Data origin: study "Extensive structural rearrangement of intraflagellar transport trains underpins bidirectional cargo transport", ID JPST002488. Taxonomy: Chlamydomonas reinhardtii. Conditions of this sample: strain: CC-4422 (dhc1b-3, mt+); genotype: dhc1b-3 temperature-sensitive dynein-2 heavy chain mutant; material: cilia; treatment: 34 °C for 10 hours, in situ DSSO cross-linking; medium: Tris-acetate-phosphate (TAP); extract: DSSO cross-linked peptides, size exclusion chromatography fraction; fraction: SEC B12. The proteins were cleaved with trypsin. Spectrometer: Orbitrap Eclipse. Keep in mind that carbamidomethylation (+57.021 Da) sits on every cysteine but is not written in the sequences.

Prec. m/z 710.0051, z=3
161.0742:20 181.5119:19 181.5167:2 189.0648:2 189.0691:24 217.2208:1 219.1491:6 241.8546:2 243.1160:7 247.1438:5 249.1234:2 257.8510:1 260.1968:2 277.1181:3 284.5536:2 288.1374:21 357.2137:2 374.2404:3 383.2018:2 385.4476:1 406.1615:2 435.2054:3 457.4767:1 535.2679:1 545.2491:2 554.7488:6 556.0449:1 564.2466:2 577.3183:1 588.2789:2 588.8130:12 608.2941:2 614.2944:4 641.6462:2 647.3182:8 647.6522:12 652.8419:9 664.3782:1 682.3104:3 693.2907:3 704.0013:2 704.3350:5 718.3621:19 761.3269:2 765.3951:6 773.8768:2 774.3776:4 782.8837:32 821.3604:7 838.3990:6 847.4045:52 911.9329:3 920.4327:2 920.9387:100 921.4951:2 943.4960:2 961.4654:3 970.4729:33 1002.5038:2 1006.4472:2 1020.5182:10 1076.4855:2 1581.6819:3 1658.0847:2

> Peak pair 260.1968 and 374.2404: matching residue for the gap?
It works out to 114.0436, which fits asparagine (N) (residue mass 114.0429).

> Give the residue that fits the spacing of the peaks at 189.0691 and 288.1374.
Here the gap is 99.0683, a match for valine (V) with its residue mass of 99.0684.

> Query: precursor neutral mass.
That works out to 2126.993 Da: (m/z − 1.00728) × 3.

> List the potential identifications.
GMVFEEMQRPGTPMYNIK (0.99)

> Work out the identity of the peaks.
y15(2+) 920.94; y14(2+) 847.40; y16(2+) 970.47; y13(2+) 782.88; b2 189.07; b3 288.14; a2 161.07; y12(2+) 718.36; y16(3+) isotope 647.65; y10(2+) 588.81; y9 1020.52; y11(2+) 652.84; y16(3+) 647.32; internal-VF-CO 219.15; y6 765.40; y14-H2O(2+) 838.40; b9(2+) 554.75; p-NH3(3+) 704.34; internal-VF 247.14; y15(3+) 614.29; y13-NH3(2+) 774.38; b6 693.29; internal-FE 277.12; y3 374.24; y15-H2O(2+) 911.93; y16-H2O(2+) 961.47; b4 435.21; b12(2+) 682.31; y2 260.20; b5 564.25; internal-FEE 406.16; internal-FE-CO 249.12; p-H2O(3+) 704.00; y3-NH3 357.21; y13-H2O(2+) 773.88; internal-EMQR 545.25; y6(2+) 383.20; y9-H2O 1002.50